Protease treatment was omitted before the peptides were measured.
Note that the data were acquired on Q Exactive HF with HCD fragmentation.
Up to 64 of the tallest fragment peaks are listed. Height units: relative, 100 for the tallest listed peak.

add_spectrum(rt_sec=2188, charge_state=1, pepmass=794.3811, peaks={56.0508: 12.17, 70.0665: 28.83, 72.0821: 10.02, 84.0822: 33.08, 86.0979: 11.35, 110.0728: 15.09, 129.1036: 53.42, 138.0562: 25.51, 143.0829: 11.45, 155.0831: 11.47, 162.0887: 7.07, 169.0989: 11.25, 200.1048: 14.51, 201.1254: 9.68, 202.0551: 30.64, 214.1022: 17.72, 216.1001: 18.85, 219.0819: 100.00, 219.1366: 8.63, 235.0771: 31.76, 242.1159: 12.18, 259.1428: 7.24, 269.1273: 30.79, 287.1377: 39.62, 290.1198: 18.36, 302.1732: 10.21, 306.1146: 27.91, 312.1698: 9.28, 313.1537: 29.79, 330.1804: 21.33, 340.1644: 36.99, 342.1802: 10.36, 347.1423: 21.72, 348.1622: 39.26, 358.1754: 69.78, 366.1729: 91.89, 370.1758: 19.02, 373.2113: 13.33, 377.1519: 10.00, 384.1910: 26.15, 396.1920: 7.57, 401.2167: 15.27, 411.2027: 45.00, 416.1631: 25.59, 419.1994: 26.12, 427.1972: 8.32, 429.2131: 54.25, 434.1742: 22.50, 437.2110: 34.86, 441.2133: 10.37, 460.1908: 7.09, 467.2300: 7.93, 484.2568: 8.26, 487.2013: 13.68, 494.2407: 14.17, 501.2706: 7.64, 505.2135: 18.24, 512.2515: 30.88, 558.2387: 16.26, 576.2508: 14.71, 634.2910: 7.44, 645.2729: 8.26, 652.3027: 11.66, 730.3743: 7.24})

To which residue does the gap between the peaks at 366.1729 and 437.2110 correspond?
The separation is 71.0381, consistent with alanine (A) at residue mass 71.0371.

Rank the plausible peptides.
AASGAAM[Oxidation]SL
Reliability: 99%

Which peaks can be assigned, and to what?
L/I immonium at 86.0979, b2 at 143.0829, int(GAA) at 200.1048, y2-H2O at 201.1254, int(ASG) at 216.1001, y2 at 219.1366, a4 at 259.1428, b4-H2O at 269.1273, b4 at 287.1377, int(AAM[Oxidation]) at 290.1198, y3-CH4SO at 302.1732, int(AM[Oxidation]S) at 306.1146, a5 at 330.1804, b5-H2O at 340.1644, int(GAAM[Oxidation]) at 347.1423, y3-H2O at 348.1622, b5 at 358.1754, y3 at 366.1729, y4-CH4SO at 373.2113, int(AAM[Oxidation]S) at 377.1519, a6 at 401.2167, b6-H2O at 411.2027, y4-H2O at 419.1994, b6 at 429.2131, y4 at 437.2110, y6-CH4SO at 501.2706, b7-CH4SO at 512.2515, b7-H2O at 558.2387, b7 at 576.2508, y7-H2O at 634.2910, b8-H2O at 645.2729, y7 at 652.3027, precursor-CH4SO at 730.3743

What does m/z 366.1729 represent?
m/z 366.1729 is labelled y3, which refers to the last 3 residues (MSL), charge 1+.

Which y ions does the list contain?
y2, y3, y4 and y7.

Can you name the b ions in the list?
b2, b4, b5, b6 and b7.

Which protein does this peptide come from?
Amino acid transporter heavy chain SLC3A2 (SLC3A2, P08195), residues 127 to 135.